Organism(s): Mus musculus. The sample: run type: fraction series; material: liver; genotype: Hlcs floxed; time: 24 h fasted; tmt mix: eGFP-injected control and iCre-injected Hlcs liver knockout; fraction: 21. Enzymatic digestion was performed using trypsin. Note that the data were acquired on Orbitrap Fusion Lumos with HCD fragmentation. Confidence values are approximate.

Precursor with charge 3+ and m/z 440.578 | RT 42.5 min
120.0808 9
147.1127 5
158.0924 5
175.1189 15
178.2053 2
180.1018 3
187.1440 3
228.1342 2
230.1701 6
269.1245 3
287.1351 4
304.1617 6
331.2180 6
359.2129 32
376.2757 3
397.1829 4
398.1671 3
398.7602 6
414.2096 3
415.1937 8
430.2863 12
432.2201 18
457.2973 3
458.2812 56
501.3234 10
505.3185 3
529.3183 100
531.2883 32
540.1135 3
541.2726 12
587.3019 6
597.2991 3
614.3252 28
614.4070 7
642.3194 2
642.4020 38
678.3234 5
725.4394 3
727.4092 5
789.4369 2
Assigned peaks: 175.12 [y1 +R] | 304.16 [y2 +E] | 432.22 [y3 +Q] | 531.29 [y4 +V] | 678.32 [y5 +M(ox)] | 359.21 [b1 +(tmt)-E] | 458.28 [b2 +V] | 529.32 [b3 +A] | 642.40 [b4 +L] | 789.44 [b5 +M(ox)] | 158.09 [y1-17] | 287.14 [y2-17] | 414.21 [y3-18] | 415.19 [y3-17] | 614.33 [y5-64] | 727.41 [y6-64] | 725.44 [b5-64] | 331.22 [a1] | 430.29 [a2] | 501.32 [a3] | 614.41 [a4] | 228.13 [int. VQ] | 230.17 [intact tag]
Proposed peptides:
- (tmt)-EVALM(ox)VQER | 99%
Modifications: a TMT 6/10/11-plex tag on the N-terminus and oxidation on M5 | Share of listed intensity explained: 84% | Bond coverage: 8 of 8 | From protein: Alpha-aminoadipic semialdehyde dehydrogenase (Aldh7a1, Q9DBF1) | Taxon: Mus musculus | Stretches of unproven order: none